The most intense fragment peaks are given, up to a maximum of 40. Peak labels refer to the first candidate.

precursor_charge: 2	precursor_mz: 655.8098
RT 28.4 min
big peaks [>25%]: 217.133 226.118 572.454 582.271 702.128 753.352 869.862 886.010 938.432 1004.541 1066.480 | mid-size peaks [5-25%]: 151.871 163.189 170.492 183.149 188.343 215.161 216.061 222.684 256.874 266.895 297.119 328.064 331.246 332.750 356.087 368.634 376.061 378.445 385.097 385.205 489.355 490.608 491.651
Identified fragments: 753.352 -> y6, 938.432 -> y8, 1066.480 -> y9, 582.271 -> y10^2+, 217.133 -> a2
Matches: {"FPQGQYTDQAR": "90%"}
Formula: C57H83N17O19
Backbone bonds with an ion: 4 of 10
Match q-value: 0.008
Organism: Candidatus Thiodictyon
Precursor neutral mass: 1309.605 Da
Stretches of unproven order: G4-Q5, Y6-R11

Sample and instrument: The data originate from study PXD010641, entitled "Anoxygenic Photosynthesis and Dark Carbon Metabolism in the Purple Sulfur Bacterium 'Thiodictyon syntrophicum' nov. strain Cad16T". The sample was sourced from Candidatus Thiodictyon syntrophicum str. Cad16. Sample details: strain: Cad16T; genome: GCA_002813775.1; material: cells from in situ dialysis bag culture; medium: autotrophic Pfennig's medium II; setting: Lake Cadagno chemocline, in situ. The enzyme used for digestion was trypsin. Acquisition details: instrument Q Exactive, fragmentation HCD.